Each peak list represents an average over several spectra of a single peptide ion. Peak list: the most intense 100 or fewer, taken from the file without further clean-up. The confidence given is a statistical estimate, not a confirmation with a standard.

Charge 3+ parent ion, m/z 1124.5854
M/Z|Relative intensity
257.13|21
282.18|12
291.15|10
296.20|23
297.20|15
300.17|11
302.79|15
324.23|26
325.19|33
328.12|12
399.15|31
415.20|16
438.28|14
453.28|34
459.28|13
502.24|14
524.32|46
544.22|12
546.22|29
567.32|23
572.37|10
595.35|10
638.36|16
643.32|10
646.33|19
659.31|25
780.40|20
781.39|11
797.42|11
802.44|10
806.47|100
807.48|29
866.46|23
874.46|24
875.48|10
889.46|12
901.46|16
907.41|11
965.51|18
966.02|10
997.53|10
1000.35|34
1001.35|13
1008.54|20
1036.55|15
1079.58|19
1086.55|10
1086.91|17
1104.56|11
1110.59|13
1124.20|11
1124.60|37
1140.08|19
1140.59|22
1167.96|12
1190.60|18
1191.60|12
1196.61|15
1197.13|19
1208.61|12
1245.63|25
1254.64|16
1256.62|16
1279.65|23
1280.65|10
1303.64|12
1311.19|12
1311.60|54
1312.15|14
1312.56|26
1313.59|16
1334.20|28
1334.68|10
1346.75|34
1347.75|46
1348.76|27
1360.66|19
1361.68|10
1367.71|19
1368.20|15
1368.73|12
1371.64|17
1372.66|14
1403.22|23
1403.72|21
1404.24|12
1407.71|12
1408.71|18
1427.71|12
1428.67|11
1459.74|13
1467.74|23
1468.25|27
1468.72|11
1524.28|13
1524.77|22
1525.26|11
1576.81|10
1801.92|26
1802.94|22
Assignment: [+43.0058]-APILEALNDLGYEKPSPIQAEC[+57.0215]IPHLLNGR (confidence 99%)
Mods: carbamylation on the N-terminus and carbamidomethylation on C22
Calculated mass: 3370.7344 Da
Matched intensity: 48%
Protein: ATP-dependent RNA helicase DeaD (deaD, P0A9P6)
Protein positions: 15-44
Protein's organism: Escherichia coli
Fragment annotation:
y7: 806.47
PILEA internal: 524.32
p+++: 1124.60
PILE internal: 453.28
b3: 325.19
y7 13C: 807.48
y26++ 13C: 1468.25
PIL internal: 324.23
y16: 1801.92
y22-NH3++: 1245.63
y11: 1279.65
y25++: 1403.22
b5: 567.32
y26++: 1467.74
y16 13C: 1802.94
y20++ 13C: 1140.59
y27++ 13C: 1524.77
y25++ 13C: 1403.72
y9: 1079.58
y21++ 13C: 1197.13
y24++: 1367.71
y20++: 1140.08
y17++: 965.51
y12 13C: 1408.71
y10-H2O: 1190.60
y16++: 901.46
b6: 638.36
y21++: 1196.61
y24++ 13C: 1368.20
a3: 297.20
b4: 438.28
y27++: 1524.28
y4: 459.28
y10-H2O 13C: 1191.60
y10: 1208.61
y25++ 13C2: 1404.24
y12: 1407.71
y23++: 1311.19
y27++ 13C2: 1525.26
y11 13C: 1280.65
y17++ 13C: 966.02
y5: 572.37

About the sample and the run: Organism: Escherichia coli. Fragmentation technique: HCD.